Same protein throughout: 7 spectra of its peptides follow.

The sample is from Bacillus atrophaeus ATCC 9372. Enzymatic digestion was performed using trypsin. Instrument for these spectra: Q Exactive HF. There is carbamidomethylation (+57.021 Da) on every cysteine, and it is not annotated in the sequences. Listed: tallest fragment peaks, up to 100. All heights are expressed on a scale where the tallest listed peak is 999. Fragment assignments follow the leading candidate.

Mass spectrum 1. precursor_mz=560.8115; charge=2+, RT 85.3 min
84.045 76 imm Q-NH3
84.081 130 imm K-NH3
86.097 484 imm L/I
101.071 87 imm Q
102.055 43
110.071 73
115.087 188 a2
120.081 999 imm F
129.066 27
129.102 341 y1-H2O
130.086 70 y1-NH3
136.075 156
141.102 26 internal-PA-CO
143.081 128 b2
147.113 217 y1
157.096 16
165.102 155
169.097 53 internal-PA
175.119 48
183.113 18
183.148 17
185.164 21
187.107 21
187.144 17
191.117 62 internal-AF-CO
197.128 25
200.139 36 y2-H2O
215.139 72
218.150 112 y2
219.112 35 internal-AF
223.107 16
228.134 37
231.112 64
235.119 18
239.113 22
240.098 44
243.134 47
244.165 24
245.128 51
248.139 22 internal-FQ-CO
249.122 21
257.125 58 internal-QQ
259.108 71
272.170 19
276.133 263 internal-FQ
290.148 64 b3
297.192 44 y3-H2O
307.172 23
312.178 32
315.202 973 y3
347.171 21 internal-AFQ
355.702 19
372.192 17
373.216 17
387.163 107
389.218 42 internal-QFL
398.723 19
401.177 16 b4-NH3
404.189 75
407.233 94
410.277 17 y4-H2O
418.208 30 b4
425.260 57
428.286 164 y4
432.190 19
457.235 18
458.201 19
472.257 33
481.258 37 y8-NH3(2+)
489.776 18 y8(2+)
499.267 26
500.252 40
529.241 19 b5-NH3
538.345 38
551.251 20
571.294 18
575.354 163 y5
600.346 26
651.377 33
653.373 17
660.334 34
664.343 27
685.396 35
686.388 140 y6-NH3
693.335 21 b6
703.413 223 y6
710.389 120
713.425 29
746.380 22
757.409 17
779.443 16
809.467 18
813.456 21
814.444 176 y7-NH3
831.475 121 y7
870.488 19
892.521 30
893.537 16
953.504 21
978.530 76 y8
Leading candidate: AAFQQFLPAK
Probability: 0.99
Lower-ranked matches: none close

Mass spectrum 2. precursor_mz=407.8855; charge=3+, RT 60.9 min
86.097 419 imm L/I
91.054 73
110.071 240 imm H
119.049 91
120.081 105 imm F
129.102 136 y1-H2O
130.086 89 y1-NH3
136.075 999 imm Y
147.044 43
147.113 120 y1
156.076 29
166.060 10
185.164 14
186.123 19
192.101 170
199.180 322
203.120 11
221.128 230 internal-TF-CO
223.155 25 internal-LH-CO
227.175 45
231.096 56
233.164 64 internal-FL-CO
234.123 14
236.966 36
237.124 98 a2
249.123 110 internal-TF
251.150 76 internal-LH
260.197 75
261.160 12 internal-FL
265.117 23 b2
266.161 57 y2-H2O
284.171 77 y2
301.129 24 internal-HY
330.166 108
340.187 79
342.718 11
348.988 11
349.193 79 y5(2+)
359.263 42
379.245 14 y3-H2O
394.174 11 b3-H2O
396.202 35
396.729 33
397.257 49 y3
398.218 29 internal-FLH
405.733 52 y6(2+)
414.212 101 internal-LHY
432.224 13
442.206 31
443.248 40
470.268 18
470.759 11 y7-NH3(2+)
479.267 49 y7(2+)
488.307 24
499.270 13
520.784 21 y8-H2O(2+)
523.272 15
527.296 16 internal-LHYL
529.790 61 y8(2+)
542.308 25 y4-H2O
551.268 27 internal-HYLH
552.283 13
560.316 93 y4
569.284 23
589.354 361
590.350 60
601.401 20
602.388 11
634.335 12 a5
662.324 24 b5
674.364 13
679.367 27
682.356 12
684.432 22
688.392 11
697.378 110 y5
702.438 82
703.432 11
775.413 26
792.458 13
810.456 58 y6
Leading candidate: YTFLHYLHK
Probability: 0.99
Lower-ranked matches: none close
Probable co-eluting peptide: LITEVIK/2 at m/z 408.27, with b2 227.175, y2 260.197, y3 359.263, y4 488.307, y5 589.354, y6 702.438

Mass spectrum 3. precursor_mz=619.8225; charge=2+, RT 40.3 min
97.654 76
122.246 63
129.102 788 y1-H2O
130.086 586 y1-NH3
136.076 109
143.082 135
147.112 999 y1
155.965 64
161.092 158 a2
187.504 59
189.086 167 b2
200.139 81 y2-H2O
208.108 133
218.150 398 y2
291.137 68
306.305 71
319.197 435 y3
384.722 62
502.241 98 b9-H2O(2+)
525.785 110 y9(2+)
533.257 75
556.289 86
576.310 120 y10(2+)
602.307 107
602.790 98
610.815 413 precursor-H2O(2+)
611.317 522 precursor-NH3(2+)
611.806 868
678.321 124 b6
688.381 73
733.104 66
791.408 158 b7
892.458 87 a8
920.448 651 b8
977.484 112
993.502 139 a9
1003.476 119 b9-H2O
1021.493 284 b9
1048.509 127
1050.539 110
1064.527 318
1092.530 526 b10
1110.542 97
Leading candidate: STGFRELETAK
Probability: 0.99
Lower-ranked matches: none close

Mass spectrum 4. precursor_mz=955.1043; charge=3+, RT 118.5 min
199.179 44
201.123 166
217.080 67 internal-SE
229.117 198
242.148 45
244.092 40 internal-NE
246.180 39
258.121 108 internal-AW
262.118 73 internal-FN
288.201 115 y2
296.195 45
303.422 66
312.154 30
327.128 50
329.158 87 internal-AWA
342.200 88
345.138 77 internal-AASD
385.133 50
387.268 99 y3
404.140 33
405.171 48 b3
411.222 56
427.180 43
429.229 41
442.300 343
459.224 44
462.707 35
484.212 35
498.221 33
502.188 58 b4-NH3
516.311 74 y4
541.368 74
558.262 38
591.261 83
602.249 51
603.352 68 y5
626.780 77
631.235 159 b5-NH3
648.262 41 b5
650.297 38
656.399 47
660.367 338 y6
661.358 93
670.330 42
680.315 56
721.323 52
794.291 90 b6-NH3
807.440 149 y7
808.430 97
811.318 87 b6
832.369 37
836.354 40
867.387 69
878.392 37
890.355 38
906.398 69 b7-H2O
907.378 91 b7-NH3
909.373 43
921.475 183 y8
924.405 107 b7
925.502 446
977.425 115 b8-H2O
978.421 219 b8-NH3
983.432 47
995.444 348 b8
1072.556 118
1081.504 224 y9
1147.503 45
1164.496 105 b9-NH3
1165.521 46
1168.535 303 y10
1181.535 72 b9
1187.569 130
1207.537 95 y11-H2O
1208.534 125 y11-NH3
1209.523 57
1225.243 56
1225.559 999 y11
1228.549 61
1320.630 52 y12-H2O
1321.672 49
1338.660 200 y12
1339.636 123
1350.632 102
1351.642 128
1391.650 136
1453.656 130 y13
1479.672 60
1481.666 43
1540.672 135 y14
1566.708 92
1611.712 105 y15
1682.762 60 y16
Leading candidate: QEFNEYLAWAASDIGSCNFGSEVIR
Probability: 0.99
Lower-ranked matches: none close
Probable co-eluting peptide: DLLSEYDFPGDDVPVVK/2 at m/z 954.46, with b2 229.117, y2 246.180, b3 342.200, b4 429.229, y4 442.300, y5 541.368, y6 656.399, b8 983.432, y10 1072.556

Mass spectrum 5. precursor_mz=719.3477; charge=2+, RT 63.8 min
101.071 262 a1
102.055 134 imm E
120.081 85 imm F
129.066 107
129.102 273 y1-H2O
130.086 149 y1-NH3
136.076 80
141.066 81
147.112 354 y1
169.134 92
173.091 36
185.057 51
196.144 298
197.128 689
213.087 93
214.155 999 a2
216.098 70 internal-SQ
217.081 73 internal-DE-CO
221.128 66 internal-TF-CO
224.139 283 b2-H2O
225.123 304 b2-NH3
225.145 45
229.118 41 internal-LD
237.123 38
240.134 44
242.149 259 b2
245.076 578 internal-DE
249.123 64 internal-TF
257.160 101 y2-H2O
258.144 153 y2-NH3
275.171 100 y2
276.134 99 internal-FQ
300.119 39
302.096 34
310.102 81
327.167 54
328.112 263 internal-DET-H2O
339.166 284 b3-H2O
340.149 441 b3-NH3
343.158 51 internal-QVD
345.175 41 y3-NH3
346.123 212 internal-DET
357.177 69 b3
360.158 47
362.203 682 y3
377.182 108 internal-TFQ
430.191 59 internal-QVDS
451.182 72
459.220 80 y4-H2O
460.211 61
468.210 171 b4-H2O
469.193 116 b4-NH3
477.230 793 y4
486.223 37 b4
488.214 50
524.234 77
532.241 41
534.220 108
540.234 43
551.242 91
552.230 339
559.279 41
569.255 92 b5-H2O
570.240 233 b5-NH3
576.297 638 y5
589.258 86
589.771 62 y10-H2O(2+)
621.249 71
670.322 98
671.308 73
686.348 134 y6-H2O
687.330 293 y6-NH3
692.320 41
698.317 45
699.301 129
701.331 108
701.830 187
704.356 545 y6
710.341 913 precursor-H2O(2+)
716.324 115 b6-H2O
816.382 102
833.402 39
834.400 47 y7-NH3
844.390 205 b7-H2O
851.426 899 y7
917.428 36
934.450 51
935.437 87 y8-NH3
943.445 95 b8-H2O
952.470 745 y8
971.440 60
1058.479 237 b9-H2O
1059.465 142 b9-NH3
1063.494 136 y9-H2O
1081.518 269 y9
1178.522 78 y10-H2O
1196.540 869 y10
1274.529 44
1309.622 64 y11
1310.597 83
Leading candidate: QLDETFQVDSQK
Probability: 0.99
Lower-ranked matches: none close

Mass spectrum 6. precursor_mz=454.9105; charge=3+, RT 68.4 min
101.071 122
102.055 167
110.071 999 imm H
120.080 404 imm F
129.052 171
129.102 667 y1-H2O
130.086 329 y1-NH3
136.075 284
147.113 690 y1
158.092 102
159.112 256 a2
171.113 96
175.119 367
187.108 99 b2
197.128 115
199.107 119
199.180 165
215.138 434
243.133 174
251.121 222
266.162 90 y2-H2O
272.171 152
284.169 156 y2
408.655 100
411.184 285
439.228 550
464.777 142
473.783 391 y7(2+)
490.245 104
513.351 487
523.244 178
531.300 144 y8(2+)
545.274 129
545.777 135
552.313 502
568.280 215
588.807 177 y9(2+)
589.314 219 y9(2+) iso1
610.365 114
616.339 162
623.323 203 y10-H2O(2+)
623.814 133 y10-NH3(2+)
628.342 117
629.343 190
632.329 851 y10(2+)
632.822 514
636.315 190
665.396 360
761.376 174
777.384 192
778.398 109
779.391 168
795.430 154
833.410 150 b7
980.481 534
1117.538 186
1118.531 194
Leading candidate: VSDDFRLVFHK
Probability: 0.99
Lower-ranked matches: none close

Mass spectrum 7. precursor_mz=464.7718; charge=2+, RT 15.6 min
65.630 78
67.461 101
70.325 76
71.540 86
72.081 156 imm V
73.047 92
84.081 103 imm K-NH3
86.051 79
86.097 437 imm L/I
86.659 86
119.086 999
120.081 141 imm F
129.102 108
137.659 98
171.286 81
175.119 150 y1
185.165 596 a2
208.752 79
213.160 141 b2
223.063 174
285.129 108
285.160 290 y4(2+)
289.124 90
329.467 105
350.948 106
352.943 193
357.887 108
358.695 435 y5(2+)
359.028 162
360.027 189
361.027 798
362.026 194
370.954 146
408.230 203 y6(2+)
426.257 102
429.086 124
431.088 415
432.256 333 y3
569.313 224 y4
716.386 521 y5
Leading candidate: LVFHKER
Probability: 0.99
Lower-ranked matches: none close

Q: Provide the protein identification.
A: L-lysine N6-monooxygenase MbtG (BATR1942_02540, A0ABM5LUN7).

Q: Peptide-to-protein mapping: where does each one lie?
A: YTFLHYLHK (68-76), QEFNEYLAWAASDIGSCNFGSEVIR (94-118), STGFRELETAK (220-230), QLDETFQVDSQK (316-327), VSDDFRLVFHK (359-369), LVFHKER (365-371), AAFQQFLPAK (418-427).

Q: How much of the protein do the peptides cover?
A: The covered part amounts to 80 of 429 residues (19%).